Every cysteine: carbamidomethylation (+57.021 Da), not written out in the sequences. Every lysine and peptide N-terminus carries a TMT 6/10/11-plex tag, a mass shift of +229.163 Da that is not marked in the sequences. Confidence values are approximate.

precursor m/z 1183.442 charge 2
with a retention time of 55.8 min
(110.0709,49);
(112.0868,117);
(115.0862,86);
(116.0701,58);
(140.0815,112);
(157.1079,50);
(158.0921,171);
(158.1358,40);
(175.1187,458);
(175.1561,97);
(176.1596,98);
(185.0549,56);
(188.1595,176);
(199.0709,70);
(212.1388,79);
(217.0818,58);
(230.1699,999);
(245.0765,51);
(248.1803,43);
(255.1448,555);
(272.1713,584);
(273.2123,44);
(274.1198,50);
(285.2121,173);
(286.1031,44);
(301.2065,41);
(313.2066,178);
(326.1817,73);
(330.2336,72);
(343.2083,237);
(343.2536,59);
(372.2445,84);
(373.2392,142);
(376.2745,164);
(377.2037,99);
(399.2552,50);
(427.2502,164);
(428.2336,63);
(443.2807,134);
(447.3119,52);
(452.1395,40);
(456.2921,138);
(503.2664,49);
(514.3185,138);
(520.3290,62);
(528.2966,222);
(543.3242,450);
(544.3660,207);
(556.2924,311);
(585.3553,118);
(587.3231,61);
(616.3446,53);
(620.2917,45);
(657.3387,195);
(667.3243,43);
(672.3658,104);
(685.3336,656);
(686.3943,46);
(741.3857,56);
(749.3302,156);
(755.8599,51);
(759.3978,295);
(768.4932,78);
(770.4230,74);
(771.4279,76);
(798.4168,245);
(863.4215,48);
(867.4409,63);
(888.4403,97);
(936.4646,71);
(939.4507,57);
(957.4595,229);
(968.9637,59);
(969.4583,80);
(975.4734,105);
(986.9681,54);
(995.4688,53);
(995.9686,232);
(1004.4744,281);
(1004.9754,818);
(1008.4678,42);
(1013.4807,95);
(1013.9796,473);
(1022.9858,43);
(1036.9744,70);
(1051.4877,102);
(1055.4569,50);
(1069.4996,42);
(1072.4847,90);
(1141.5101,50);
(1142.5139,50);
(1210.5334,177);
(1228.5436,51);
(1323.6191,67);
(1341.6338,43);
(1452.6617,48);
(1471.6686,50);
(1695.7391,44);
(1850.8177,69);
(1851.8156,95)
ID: M(+15.99)NEEIS(+79.97)S(+79.97)DS(+79.97)ESESLAPR (prob. 90%)
Molecular formula: C82[13C]4H144N22[15N]O46P3S | Share of listed intensity explained: 46% | Cleavages seen: 11 of 16 | From protein: U3 small nucleolar RNA-interacting protein 2 (RRP9, O43818) | Location: 45-61 | Taxon: Homo sapiens | Observed mass: 2364.869 Da | Order not fixed by the main ion series: N2-E3, I5-S9
Annotated peaks: [(112.0868, "imm. R-NH3"), (157.1079, "y1-H2O"), (158.0921, "y1-NH3"), (175.1187, "y1"), (230.1699, "whole tag"), (255.1448, "y2-NH3"), (272.1713, "y2"), (326.1817, "y3-NH3"), (343.2083, "y3"), (377.2037, "b1"), (427.2502, "b2-CH4SO"), (456.2921, "y4"), (543.3242, "y5"), (556.2924, "b3-CH4SO"), (620.2917, "b3"), (672.3658, "y6"), (685.3336, "b4-CH4SO"), (741.3857, "y7-H2O"), (749.3302, "b4"), (759.3978, "y7"), (798.4168, "b5-CH4SO"), (888.4403, "y8"), (957.4595, "y9-H3PO4"), (1072.4847, "y10-H3PO4")]

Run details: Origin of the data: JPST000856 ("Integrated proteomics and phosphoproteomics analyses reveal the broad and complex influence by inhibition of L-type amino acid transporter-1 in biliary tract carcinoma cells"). Sample source (organism): Homo sapiens. The sample: strain: KKU-100; material: biliary tract cancer cells; extract: IMAC phosphopeptide enrichment. The peptides result from digestion with trypsin. Instrument | Q Exactive.